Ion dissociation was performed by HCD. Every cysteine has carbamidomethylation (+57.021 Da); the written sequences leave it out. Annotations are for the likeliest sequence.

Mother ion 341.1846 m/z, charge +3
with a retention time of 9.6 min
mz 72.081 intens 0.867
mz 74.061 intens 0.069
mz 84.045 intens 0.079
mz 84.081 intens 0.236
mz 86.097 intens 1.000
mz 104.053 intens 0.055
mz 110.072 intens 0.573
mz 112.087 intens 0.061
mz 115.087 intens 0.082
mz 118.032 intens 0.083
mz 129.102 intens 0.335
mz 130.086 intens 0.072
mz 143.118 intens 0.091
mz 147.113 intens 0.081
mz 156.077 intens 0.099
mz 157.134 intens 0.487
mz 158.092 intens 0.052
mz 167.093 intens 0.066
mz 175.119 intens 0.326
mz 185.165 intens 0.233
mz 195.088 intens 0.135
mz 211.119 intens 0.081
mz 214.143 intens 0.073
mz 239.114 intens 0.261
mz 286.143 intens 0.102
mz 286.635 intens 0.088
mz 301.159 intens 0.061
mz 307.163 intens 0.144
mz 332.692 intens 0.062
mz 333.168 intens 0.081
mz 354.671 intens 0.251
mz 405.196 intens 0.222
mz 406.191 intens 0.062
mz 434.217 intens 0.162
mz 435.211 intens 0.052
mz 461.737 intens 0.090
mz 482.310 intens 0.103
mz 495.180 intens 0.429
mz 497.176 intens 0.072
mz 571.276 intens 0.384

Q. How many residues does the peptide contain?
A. 8 residues long.

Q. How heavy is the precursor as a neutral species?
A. 1020.532 Da, where the mass equals 3 times (m/z − 1.00728).

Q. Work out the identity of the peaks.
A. 175.119 (y1); 434.217 (y3); 571.276 (y4); 286.143 (y4++); 354.671 (y5++); 405.196 (y6++); 461.737 (y7++); 158.092 (y1-NH3); 185.165 (a2); 211.119 (int. TH-CO); 239.114 (int. TH); 72.081 (immonium V); 74.061 (immonium T); 84.045 (immonium Q-NH3); 86.097 (immonium L/I); 104.053 (immonium M); 110.072 (immonium H); 112.087 (immonium R-NH3)

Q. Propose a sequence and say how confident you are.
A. VITHHMQR, 0.99

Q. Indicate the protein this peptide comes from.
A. Actin-related protein 3 (ACTR3, P61158), residues 367 to 374.

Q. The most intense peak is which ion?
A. The peak at m/z 86.097 is assigned to immonium L/I, which represents the immonium ion of leucine or isoleucine.

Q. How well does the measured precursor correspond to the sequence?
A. Compared with the calculated m/z (341.1835), the error amounts to +3.2 ppm.

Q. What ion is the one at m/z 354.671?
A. It is y5++ at m/z 354.671: the last 5 residues (HHMQR), charge 2+.